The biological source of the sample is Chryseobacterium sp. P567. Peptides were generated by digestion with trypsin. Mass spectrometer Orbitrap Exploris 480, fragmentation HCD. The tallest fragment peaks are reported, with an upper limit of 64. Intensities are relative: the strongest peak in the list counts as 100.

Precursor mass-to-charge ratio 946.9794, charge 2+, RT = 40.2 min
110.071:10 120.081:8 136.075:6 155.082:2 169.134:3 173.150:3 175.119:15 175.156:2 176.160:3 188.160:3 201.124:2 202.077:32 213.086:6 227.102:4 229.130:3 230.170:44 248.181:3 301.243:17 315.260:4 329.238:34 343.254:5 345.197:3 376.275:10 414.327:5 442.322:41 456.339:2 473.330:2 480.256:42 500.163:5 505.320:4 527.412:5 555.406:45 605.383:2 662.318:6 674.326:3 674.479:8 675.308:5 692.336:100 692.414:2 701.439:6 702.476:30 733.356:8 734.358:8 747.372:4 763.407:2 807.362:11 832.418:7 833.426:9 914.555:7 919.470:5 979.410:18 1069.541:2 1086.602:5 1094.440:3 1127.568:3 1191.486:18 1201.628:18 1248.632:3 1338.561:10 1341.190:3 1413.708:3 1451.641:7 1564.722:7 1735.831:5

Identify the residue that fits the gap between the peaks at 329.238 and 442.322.
The residue matching the gap of 113.084 is leucine or isoleucine (L/I), residue mass 113.084.

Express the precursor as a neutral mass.
The calculation (m/z − 1.00728) × 2 returns 1891.944 Da.

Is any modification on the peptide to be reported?
Yes, namely a TMT 6/10/11-plex tag on the N-terminus.

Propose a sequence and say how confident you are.
[TMT6plex]-VLLFPDGDDPDSFAR 0.99

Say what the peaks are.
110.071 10 ?
120.081 8 F immonium
136.075 6 ?
155.082 2 ?
169.134 3 ?
173.150 3 ?
175.119 15 y1
175.156 2 ?
176.160 3 ?
188.160 3 ?
201.124 2 ?
202.077 32 ?
213.086 6 int(PD)
227.102 4 ?
229.130 3 y2-NH3
230.170 44 tag ion
248.181 3 ?
301.243 17 a1
315.260 4 ?
329.238 34 b1
343.254 5 ?
345.197 3 ?
376.275 10 ?
414.327 5 a2
442.322 41 b2
456.339 2 ?
473.330 2 ?
480.256 42 y4
500.163 5 int(PDGDD)
505.320 4 ?
527.412 5 a3
555.406 45 b3
605.383 2 ?
662.318 6 ?
674.326 3 y6-H2O
674.479 8 a4
675.308 5 y6-NH3
692.336 100 y6
692.414 2 ?
701.439 6 ?
702.476 30 b4
733.356 8 ?
734.358 8 ?
747.372 4 ?
763.407 2 ?
807.362 11 y7
832.418 7 ?
833.426 9 ?
914.555 7 b6
919.470 5 ?
979.410 18 y9
1069.541 2 ?
1086.602 5 b8
1094.440 3 y10
1127.568 3 ?
1191.486 18 y11
1201.628 18 b9
1248.632 3 ?
1338.561 10 y12
1341.190 3 ?
1413.708 3 b11
1451.641 7 y13
1564.722 7 y14
1735.831 5 ?